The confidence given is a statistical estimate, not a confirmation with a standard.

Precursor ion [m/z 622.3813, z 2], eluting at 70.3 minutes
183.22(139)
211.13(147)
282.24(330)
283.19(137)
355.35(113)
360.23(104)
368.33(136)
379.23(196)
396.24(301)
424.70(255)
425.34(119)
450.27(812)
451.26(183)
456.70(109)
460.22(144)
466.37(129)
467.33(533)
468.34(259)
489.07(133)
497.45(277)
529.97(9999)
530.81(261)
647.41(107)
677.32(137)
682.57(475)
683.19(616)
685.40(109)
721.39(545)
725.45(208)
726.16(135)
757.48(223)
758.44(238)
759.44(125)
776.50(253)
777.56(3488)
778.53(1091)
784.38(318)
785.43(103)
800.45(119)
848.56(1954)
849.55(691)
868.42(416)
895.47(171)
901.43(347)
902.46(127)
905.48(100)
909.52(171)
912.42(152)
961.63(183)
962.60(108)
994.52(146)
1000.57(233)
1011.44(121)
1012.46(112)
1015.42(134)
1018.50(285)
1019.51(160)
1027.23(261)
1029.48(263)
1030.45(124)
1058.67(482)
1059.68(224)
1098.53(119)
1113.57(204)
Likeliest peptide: ANPIAPVIIHAK
Match confidence: 0.99
Modifications: none
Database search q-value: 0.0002
Organism: Bdellovibrio bacteriovorus
Observed mass: 1242.748 Da
Order not shown by the fragments: A1-N2, P3-I4, P6-I8, I9-K12
Fragment assignments: 396.24 is b4, 450.27 is b5-NH3 or y4-H2O, 467.33 is b5, 468.34 is y4, 529.97 is y10++, 758.44 is b8-H2O, 776.50 is b8, 777.56 is y7, 778.53 is y7 isotope, 848.56 is y8, 849.55 is y8 isotope, 1058.67 is y10, 1059.68 is y10 isotope

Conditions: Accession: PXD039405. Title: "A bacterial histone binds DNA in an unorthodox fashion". Experimental condition: organism: Bdellovibrio bacteriovorus; material: cells; extract: sucrose gradient top fraction (soluble cytosolic proteins); method: LTQ Orbitrap Velos, CID, 120 min stepped gradient. enzyme=trypsin. Spectra were acquired by CID fragmentation. The fragment scans are low resolution (about ±0.5 m/z).